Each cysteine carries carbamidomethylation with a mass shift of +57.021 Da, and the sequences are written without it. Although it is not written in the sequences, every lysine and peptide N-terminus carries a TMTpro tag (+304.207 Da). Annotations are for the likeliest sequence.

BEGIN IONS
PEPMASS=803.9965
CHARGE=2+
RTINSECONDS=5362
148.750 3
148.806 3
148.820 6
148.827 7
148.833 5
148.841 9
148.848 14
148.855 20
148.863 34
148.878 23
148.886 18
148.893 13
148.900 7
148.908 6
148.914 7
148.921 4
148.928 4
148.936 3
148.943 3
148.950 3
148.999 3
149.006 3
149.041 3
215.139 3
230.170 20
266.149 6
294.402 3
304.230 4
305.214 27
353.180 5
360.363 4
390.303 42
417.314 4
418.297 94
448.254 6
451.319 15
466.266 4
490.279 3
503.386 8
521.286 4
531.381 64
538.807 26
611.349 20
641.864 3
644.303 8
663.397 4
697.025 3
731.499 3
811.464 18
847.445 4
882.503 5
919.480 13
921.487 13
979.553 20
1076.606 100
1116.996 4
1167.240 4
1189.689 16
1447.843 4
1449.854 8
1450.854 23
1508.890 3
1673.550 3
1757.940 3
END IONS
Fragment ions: y1 +K 451.319; y2 +C 611.349; y4 +SL 811.464; y5 +A 882.503; y6 +P 979.553; y6++ 490.279; y7 +P 1076.606; y7++ 538.807; y8 +L 1189.689; b1 +I 418.297; b2 +L 531.381; a1 390.303; a2 503.386; PPA internal 266.149; PPAS internal 353.180; PPASL internal 466.266; whole tag 305.214
Possible peptides: {"ILPPASLCK": "almost certain"}
Chemical formula: C61[13C]14H129N13[15N]4O18S | Monoisotopic mass: 1605.9773 Da | Precursor error: +0.7 ppm | Intensity explained: 57% | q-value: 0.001 | Protein match: Pituitary tumor-transforming gene 1 protein-interacting protein (Pttg1ip, Q8R143) | Position in protein: 71-79 | Protein's organism: Mus musculus | Stretches of unproven order: S6-L7

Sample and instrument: The sample analysed here came from Mus musculus. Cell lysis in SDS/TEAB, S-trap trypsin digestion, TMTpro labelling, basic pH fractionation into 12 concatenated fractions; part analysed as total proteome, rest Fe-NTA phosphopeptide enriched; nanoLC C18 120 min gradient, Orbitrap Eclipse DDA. Experimental condition: material: chondrocytes; extract: total protein (unenriched); fraction: 11. Peptides were produced with trypsin as the protease.